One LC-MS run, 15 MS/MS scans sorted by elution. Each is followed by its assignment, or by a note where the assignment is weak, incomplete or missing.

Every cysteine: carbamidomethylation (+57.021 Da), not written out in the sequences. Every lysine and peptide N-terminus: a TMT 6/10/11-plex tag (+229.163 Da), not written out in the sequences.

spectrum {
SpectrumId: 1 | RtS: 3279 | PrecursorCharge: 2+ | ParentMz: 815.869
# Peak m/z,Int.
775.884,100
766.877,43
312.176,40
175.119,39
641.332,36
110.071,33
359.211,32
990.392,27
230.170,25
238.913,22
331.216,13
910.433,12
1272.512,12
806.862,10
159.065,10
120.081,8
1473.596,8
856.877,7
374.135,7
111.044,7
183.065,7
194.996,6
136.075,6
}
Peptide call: ESSVY[Phospho]DISEHR (confidence 70%); or ES[Phospho]SVYDISEHR (confidence 10%); or ESS[Phospho]VYDISEHR (confidence 10%)
Positional isomers that this scan does not fully resolve.
Annotation for the first candidate: 110.071 [imm(H)]; 136.075 [imm(Y)]; 175.119 [y1]; 230.170 [intact tag]; 312.176 [y2]; 331.216 [a1]; 359.211 [b1]; 641.332 [y5]; 766.877 [parent-H3PO4++]; 806.862 [parent-H2O++]; 990.392 [b6]; 1272.512 [y10]

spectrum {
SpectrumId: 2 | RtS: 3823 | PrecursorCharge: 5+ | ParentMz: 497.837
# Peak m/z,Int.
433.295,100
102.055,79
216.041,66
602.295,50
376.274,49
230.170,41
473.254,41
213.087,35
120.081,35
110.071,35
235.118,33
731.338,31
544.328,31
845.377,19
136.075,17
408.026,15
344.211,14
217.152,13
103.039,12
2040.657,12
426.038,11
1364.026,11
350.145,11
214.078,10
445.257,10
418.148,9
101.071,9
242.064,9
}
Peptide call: NEEENIY[Phospho]SVPHDSTQGK (confidence 35%); or NEEENIYSVPHDS[Phospho]TQGK (confidence 25%); or NEEENIYS[Phospho]VPHDSTQGK (confidence 20%); or NEEENIYSVPHDST[Phospho]QGK (confidence 10%)
Positional isomers that this scan does not fully resolve.
Annotation for the first candidate: 101.071 [imm(Q)]; 102.055 [imm(E)]; 110.071 [imm(H)]; 136.075 [imm(Y)]; 216.041 [imm(Y(ph))]; 217.152 [y2++]; 230.170 [intact tag]; 235.118 [internal PH]; 344.211 [b1]; 350.145 [internal PHD]; 376.274 [y1]; 433.295 [y2]; 445.257 [a2]; 473.254 [b2]; 544.328 [y3-NH3]; 602.295 [b3]; 731.338 [b4]; 845.377 [b5]

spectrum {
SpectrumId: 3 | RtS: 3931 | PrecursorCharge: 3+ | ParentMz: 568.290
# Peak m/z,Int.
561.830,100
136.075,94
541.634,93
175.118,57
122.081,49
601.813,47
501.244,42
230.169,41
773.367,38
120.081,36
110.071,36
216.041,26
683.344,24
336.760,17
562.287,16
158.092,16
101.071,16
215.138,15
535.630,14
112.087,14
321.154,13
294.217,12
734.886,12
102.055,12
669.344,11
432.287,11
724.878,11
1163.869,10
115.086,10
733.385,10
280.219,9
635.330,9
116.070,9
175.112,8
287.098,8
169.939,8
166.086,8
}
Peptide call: KIY[Phospho]SGDYYR (confidence 85%); or KIYS[Phospho]GDYYR (confidence 10%)
Positional isomers that this scan does not fully resolve.
Elemental formula: C70[13C]8H118N15[15N]2O23P
Explained intensity: 43%
Order not fixed by the main ion series: I2-D6
Annotation for the first candidate: 112.087 [imm(R-NH3)]; 136.075 [imm(Y)]; 158.092 [y1-NH3]; 175.118 [y1]; 216.041 [imm(Y(ph))]; 230.169 [intact tag]; 294.217 [b1++]; 321.154 [y2-NH3]; 501.244 [y3]; 535.630 [parent-H3PO4+++]; 562.287 [parent-H2O+++]; 601.813 [b6++]; 683.344 [b7++]

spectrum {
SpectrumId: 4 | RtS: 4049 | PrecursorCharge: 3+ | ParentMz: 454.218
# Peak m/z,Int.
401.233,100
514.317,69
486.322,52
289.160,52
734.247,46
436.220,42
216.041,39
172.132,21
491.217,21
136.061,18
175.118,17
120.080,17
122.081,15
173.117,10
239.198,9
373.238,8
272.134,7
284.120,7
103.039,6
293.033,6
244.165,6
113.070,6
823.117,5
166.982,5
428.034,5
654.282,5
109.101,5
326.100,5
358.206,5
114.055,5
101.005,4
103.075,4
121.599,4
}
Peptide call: GNLIY[Phospho]SDNR (confidence 99%)
Elemental formula: C52[13C]4H91N15[15N]O21P
Explained intensity: 66%
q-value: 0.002
Order not fixed by the main ion series: G1-N2, S6-D7
Annotation: 175.118 [y1]; 216.041 [imm(Y(ph))]; 272.134 [y2-NH3]; 289.160 [y2]; 373.238 [a2]; 401.233 [b2]; 486.322 [a3]; 491.217 [y4]; 514.317 [b3]; 734.247 [y5]

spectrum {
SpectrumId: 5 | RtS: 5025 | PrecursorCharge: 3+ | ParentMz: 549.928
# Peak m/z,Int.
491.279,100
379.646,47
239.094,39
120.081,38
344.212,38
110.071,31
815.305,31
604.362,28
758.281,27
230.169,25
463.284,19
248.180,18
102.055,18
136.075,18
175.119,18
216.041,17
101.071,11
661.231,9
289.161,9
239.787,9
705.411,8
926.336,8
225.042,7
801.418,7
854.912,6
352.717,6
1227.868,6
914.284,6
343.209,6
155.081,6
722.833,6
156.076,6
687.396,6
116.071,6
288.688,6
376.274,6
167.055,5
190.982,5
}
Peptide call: NFITQGPY[Phospho]ENR (confidence 99%)
Elemental formula: C67[13C]4H108N18[15N]O24P
Explained intensity: 73%
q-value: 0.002
Order not fixed by the main ion series: Y8-E9
Annotation: 101.071 [imm(Q)]; 102.055 [imm(E)]; 120.081 [imm(F)]; 136.075 [imm(Y)]; 155.081 [internal GP]; 175.119 [y1]; 216.041 [imm(Y(ph))]; 230.169 [intact tag]; 289.161 [y2]; 344.212 [b1]; 379.646 [y5++]; 463.284 [a2]; 491.279 [b2]; 604.362 [b3]; 661.231 [y4]; 687.396 [b4-H2O]; 705.411 [b4]; 758.281 [y5]; 815.305 [y6]; 926.336 [y7-NH3]

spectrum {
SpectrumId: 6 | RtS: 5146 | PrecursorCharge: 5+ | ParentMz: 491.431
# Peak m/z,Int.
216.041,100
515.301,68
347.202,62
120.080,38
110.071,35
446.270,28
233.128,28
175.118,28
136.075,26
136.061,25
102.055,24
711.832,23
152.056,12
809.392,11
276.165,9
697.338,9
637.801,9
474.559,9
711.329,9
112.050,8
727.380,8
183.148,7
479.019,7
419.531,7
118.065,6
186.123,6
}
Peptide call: VADPDHDHTGFLT[Phospho]EYVATR (confidence 55%); or VADPDHDHTGFLTEY[Phospho]VATR (confidence 40%)
Positional isomers that this scan does not fully resolve.
Annotation for the first candidate: 102.055 [imm(E)]; 110.071 [imm(H)]; 120.080 [imm(F)]; 136.075 [imm(Y)]; 175.118 [y1]; 276.165 [y2]; 347.202 [y3]; 446.270 [y4]; 474.559 [b11+++]; 515.301 [b3]; 637.801 [b10++]; 711.329 [b11++]; 727.380 [b5]; 809.392 [b13-H3PO4++]

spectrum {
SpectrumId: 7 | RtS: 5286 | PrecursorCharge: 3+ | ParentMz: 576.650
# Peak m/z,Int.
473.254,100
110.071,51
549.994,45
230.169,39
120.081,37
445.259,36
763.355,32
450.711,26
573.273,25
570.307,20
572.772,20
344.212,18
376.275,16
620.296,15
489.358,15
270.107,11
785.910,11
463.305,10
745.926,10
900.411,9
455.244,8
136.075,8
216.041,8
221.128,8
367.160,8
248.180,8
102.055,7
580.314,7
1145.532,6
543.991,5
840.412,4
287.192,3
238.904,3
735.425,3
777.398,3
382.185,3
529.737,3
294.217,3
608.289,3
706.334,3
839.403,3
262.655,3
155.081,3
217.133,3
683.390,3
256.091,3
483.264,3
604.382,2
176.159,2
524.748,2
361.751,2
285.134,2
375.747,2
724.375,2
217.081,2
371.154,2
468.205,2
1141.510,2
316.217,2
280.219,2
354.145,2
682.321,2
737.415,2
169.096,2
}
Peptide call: KYY[Phospho]MDLK (confidence 75%); or KY[Phospho]YMDLK (confidence 15%)
Positional isomers that this scan does not fully resolve.
Annotation for the first candidate: 136.075 [imm(Y)]; 216.041 [imm(Y(ph))]; 230.169 [intact tag]; 294.217 [b1++]; 375.747 [b2++]; 376.275 [y1]; 489.358 [y2]; 543.991 [parent-H3PO4+++]; 604.382 [y3]; 620.296 [b5++]; 735.425 [y4]; 1141.510 [y6]

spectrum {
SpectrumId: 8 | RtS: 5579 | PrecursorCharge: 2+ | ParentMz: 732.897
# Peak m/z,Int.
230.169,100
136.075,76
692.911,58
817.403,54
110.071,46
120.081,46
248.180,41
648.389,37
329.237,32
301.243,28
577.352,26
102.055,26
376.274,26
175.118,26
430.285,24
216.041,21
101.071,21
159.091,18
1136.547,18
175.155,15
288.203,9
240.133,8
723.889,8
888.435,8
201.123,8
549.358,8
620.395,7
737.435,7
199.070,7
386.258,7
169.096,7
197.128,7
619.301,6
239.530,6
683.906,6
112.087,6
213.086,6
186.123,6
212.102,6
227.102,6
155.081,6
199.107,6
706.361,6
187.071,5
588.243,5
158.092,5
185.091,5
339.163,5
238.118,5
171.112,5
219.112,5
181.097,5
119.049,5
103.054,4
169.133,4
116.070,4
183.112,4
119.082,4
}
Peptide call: VTFAPTY[Phospho]K (confidence 99%)
Elemental formula: C61[13C]8H108N11[15N]2O19P
Explained intensity: 58%
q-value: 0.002
Order not fixed by the main ion series: P5-T6
Annotation: 120.081 [imm(F)]; 136.075 [imm(Y)]; 169.096 [internal AP]; 171.112 [internal PT-CO]; 181.097 [internal PT-H2O]; 199.107 [internal PT]; 216.041 [imm(Y(ph))]; 219.112 [internal FA]; 230.169 [intact tag]; 301.243 [a1]; 329.237 [b1]; 376.274 [y1]; 430.285 [b2]; 549.358 [a3]; 577.352 [b3]; 619.301 [y2]; 620.395 [a4]; 648.389 [b4]; 683.906 [parent-H3PO4++]; 723.889 [parent-H2O++]; 817.403 [y4]; 888.435 [y5]; 1136.547 [y7]

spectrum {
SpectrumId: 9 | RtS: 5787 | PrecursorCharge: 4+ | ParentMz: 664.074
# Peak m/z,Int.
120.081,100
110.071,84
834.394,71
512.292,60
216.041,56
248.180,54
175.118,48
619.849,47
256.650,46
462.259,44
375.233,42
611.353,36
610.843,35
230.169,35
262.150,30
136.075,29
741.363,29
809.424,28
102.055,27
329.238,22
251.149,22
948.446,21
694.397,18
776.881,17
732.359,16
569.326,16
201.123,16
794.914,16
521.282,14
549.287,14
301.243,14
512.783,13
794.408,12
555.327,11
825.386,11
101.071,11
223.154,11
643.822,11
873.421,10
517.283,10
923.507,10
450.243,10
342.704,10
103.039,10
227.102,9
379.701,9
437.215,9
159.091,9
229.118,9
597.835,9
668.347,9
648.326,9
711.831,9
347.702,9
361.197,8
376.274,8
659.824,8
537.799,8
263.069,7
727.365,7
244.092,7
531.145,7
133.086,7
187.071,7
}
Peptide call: VPRPEDTLTY[Phospho]ADLDM[Oxidation]VHLSR (confidence 99%)
Elemental formula: C109[13C]4H183N29[15N]O39PS
Explained intensity: 71%
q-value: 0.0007
Order not fixed by the main ion series: P2-D6, M15-V16
Annotation: 102.055 [imm(E)]; 110.071 [imm(H)]; 136.075 [imm(Y)]; 175.118 [y1]; 187.071 [internal AD]; 201.123 [internal LS]; 216.041 [imm(Y(ph))]; 223.154 [internal HL-CO]; 227.102 [internal PE]; 229.118 [internal DL]; 230.169 [intact tag]; 251.149 [internal HL]; 256.650 [y4++]; 262.150 [y2]; 263.069 [internal DM[Oxidation]]; 301.243 [a1]; 329.238 [b1]; 347.702 [y6-CH4SO++]; 375.233 [y3]; 379.701 [y6++]; 437.215 [y7++]; 462.259 [b6++]; 512.292 [y4]; 512.783 [b7++]; 531.145 [internal TY[Phospho]AD]; 569.326 [b8++]; 610.843 [b9-H2O++]; 619.849 [b9++]; 659.824 [parent-NH3++++]; 694.397 [y6-CH4SO]; 732.359 [b10-H2O++]; 741.363 [b10++]; 776.881 [b11++]; 809.424 [y7-CH4SO]; 825.386 [b12-H2O++]; 834.394 [b12++]; 873.421 [y7]; 923.507 [b6]; 948.446 [b14++]

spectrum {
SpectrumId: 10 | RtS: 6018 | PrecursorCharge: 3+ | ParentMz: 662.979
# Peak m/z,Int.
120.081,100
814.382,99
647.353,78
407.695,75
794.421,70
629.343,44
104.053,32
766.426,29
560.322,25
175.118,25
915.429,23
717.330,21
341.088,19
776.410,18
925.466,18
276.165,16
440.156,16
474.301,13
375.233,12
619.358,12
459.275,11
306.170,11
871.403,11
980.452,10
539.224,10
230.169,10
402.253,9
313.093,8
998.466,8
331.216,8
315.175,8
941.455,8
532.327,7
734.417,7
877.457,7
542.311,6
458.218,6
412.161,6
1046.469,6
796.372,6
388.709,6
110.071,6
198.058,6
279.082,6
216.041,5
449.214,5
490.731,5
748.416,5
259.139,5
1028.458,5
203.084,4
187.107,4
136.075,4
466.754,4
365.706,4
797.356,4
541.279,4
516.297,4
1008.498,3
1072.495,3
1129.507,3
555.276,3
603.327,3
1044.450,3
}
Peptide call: TAGTSFM[Oxidation]MTPY[Phospho]VVTR (confidence 95%)
Elemental formula: C81[13C]4H137N19[15N]O28PS2
Explained intensity: 86%
Order not fixed by the main ion series: none
Annotation: 104.053 [imm(M)]; 120.081 [imm(F)]; 136.075 [imm(Y)]; 175.118 [y1]; 216.041 [imm(Y(ph))]; 230.169 [intact tag]; 259.139 [y2-NH3]; 276.165 [y2]; 279.082 [internal M[Oxidation]M]; 313.093 [internal PY[Phospho]-CO]; 331.216 [b1]; 341.088 [internal PY[Phospho]]; 375.233 [y3]; 402.253 [b2]; 407.695 [y6++]; 440.156 [internal PY[Phospho]V]; 449.214 [y7-H2O++]; 458.218 [y7++]; 459.275 [b3]; 474.301 [y4]; 532.327 [a4]; 539.224 [internal PY[Phospho]VV]; 542.311 [b4-H2O]; 560.322 [b4]; 619.358 [a5]; 629.343 [b5-H2O]; 647.353 [b5]; 717.330 [y5]; 766.426 [a6]; 776.410 [b6-H2O]; 794.421 [b6]; 796.372 [y6-H2O]; 797.356 [y6-NH3]; 814.382 [y6]; 877.457 [b7-CH4SO]; 915.429 [y7]; 941.455 [b7]; 1008.498 [b8-CH4SO]; 1028.458 [y8-H2O]; 1046.469 [y8]; 1072.495 [b8]; 1129.507 [y9-CH4SO]

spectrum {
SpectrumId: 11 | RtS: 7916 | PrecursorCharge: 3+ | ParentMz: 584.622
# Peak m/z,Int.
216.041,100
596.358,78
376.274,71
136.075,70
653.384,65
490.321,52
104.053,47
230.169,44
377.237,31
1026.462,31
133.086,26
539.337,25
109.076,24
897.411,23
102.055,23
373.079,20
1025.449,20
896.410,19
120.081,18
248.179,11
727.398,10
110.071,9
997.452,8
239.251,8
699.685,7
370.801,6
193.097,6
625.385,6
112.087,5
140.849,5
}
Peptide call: FLYY[Phospho]EMGYK (confidence 98%)
Elemental formula: C76[13C]8H121N12[15N]2O22PS
Explained intensity: 82%
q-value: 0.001
Order not fixed by the main ion series: none
Annotation: 102.055 [imm(E)]; 104.053 [imm(M)]; 120.081 [imm(F)]; 136.075 [imm(Y)]; 216.041 [imm(Y(ph))]; 230.169 [intact tag]; 373.079 [internal Y[Phospho]E]; 376.274 [y1]; 377.237 [b1]; 490.321 [b2]; 539.337 [y2]; 596.358 [y3]; 625.385 [a3]; 653.384 [b3]; 727.398 [y4]; 896.410 [b4]; 997.452 [a5]; 1025.449 [b5]

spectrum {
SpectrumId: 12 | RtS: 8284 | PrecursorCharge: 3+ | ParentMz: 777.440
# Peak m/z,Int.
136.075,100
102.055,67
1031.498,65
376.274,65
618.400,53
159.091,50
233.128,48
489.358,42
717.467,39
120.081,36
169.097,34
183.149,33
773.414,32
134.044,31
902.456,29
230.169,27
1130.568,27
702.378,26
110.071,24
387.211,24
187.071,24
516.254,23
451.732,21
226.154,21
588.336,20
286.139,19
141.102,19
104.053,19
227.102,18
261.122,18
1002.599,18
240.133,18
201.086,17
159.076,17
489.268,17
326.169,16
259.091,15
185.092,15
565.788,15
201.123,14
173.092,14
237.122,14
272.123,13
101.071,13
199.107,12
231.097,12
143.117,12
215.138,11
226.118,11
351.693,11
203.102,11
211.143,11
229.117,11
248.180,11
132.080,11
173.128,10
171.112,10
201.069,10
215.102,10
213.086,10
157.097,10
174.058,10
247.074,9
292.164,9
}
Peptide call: MQVNAEEVVVGDLVEIK (confidence 99%)
Elemental formula: C97[13C]8H178N22[15N]2O32S
Explained intensity: 40%
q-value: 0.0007
Order not fixed by the main ion series: M1-Q2, G11-L13
Annotation: 101.071 [imm(Q)]; 102.055 [imm(E)]; 104.053 [imm(M)]; 230.169 [intact tag]; 272.123 [internal VGD]; 286.139 [internal GDL]; 376.274 [y1]; 489.268 [b2]; 489.358 [y2]; 588.336 [b3]; 618.400 [y3]; 702.378 [b4]; 717.467 [y4]; 773.414 [b5]; 902.456 [b6]; 1002.599 [y7]; 1031.498 [b7]; 1130.568 [b8]

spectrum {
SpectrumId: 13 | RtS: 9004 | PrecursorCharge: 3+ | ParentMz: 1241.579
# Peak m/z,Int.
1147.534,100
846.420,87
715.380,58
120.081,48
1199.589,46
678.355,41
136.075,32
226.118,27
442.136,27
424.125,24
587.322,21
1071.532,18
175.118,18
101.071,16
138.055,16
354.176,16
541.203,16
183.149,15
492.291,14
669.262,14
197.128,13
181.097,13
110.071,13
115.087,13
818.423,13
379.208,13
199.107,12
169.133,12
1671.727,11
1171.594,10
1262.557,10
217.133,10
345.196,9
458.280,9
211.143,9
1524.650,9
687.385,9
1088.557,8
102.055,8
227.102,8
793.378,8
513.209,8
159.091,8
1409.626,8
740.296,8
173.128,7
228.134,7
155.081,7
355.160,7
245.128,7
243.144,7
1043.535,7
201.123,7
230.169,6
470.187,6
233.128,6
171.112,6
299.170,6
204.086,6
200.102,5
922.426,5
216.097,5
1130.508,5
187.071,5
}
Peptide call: DIEQMPQQPTY[Phospho]VQALFDFDPQEDGELGFR (confidence 80%); or DIEQMPQQPT[Phospho]YVQALFDFDPQEDGELGFR (confidence 10%)
Positional isomers that this scan does not fully resolve.
Annotation for the first candidate: 101.071 [imm(Q)]; 102.055 [imm(E)]; 120.081 [imm(F)]; 136.075 [imm(Y)]; 171.112 [internal LG]; 175.118 [y1]; 181.097 [internal PT-H2O]; 187.071 [internal GE]; 199.107 [internal PT]; 200.102 [internal QA]; 226.118 [internal PQ]; 228.134 [internal VQ]; 230.169 [intact tag]; 299.170 [internal VQA]; 345.196 [b1]; 354.176 [internal PQQ]; 355.160 [internal PQE]; 379.208 [y3]; 424.125 [internal PTY[Phospho]-H2O]; 442.136 [internal PTY[Phospho]]; 458.280 [b2]; 470.187 [internal DPQE]; 492.291 [y4]; 541.203 [internal PTY[Phospho]V]; 587.322 [b3]; 669.262 [internal PTY[Phospho]VQ]; 678.355 [y6]; 687.385 [a4]; 715.380 [b4]; 740.296 [internal PTY[Phospho]VQA]; 793.378 [y7]; 818.423 [a5]; 846.420 [b5]; 922.426 [y8]; 1043.535 [a7]; 1071.532 [b7]; 1130.508 [y10-NH3]; 1147.534 [y10]; 1171.594 [a8]; 1199.589 [b8]; 1262.557 [y11]; 1409.626 [y12]; 1524.650 [y13]; 1671.727 [y14]

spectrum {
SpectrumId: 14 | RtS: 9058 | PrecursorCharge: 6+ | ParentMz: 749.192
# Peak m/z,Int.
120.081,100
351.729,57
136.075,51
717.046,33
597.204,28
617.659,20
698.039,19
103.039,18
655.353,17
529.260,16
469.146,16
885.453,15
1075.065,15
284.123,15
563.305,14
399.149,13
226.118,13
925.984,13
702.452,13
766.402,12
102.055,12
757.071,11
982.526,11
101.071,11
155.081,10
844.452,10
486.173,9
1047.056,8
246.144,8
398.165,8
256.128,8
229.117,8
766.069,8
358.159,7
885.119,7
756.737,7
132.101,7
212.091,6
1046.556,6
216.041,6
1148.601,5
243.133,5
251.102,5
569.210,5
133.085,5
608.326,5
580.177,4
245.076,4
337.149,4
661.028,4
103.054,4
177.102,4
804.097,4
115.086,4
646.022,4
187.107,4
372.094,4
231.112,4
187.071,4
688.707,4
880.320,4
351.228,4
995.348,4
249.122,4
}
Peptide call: KDPEERPTFEYLQGFLEDYFTATEPQY[Phospho]QPGENL (confidence 45%); or KDPEERPTFEYLQGFLEDY[Phospho]FTATEPQYQPGENL (confidence 40%)
Positional isomers that this scan does not fully resolve.
Annotation for the first candidate: 101.071 [imm(Q)]; 102.055 [imm(E)]; 120.081 [imm(F)]; 132.101 [y1]; 136.075 [imm(Y)]; 155.081 [internal PG]; 187.071 [internal GE]; 216.041 [imm(Y(ph))]; 226.118 [internal PQ]; 229.117 [y2-NH3]; 231.112 [internal TF-H2O]; 243.133 [internal LE]; 245.076 [internal ED]; 246.144 [y2]; 249.122 [internal TF]; 284.123 [internal PGE]; 351.729 [b2++]; 358.159 [y3-NH3]; 372.094 [internal QY[Phospho]]; 398.165 [internal PGEN]; 469.146 [internal PQY[Phospho]]; 529.260 [y5]; 563.305 [b10+++]; 597.204 [internal PQY[Phospho]Q]; 617.659 [b11+++]; 655.353 [b12+++]; 698.039 [b13+++]; 702.452 [b2]; 717.046 [b14+++]; 766.069 [b15+++]; 766.402 [b15+++ isotope]; 844.452 [b10++]; 885.119 [b18+++]; 885.453 [b18+++ isotope]; 925.984 [b11++]; 982.526 [b12++]; 1046.556 [b13++]; 1047.056 [b13++ isotope]; 1075.065 [b14++]; 1148.601 [b15++]

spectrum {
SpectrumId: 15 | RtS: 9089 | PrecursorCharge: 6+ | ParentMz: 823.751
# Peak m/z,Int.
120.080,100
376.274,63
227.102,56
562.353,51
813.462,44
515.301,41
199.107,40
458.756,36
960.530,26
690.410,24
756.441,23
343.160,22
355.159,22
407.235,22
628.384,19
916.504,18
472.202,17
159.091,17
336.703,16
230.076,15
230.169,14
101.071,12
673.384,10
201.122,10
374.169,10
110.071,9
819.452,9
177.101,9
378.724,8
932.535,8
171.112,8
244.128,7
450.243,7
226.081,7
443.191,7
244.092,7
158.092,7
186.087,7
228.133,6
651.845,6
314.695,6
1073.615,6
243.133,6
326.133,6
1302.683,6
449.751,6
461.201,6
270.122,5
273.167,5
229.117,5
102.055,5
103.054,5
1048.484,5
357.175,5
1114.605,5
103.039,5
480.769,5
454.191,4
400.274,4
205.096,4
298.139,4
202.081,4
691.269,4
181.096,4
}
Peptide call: GLDLQGFLNDLENAPEFSIFVLHACAHNPTGTDPTPEQWK (confidence 90%)
Elemental formula: C217[13C]8H336N54[15N]2O67S
Explained intensity: 88%
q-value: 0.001
Order not fixed by the main ion series: G1-L2, N9-D10, L11-D33, P34-T35
Annotation: 101.071 [imm(Q)]; 102.055 [imm(E)]; 110.071 [imm(H)]; 120.080 [imm(F)]; 158.092 [internal QG-CO]; 159.091 [imm(W)]; 171.112 [internal PT-CO]; 177.101 [internal GF-CO]; 181.096 [internal PT-H2O]; 186.087 [internal QG]; 199.107 [internal PT]; 201.122 [internal SI]; 202.081 [internal ND-CO]; 205.096 [internal GF]; 226.081 [internal EN-H2O]; 227.102 [internal PE]; 228.133 [internal LN]; 229.117 [internal LD]; 230.076 [internal ND]; 230.169 [intact tag]; 243.133 [internal LE]; 244.092 [internal EN]; 273.167 [y2-NH3++]; 298.139 [internal APE]; 343.160 [internal LND]; 355.159 [internal PEQ]; 357.175 [internal DLQ]; 374.169 [internal PEF]; 376.274 [y1]; 400.274 [b2]; 449.751 [y5-H2O++]; 450.243 [y5-NH3++]; 458.756 [y5++]; 461.201 [internal PEFS]; 472.202 [internal NDLE]; 515.301 [b3]; 562.353 [y2]; 628.384 [b4]; 673.384 [y3-NH3]; 690.410 [y3]; 756.441 [b5]; 813.462 [b6]; 819.452 [y4]; 916.504 [y5]; 932.535 [a7]; 960.530 [b7]; 1073.615 [b8]; 1114.605 [y7]; 1302.683 [b10]

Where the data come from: Sample from Mus musculus. The peptides come from proteins digested with trypsin. Ions fragmented via HCD.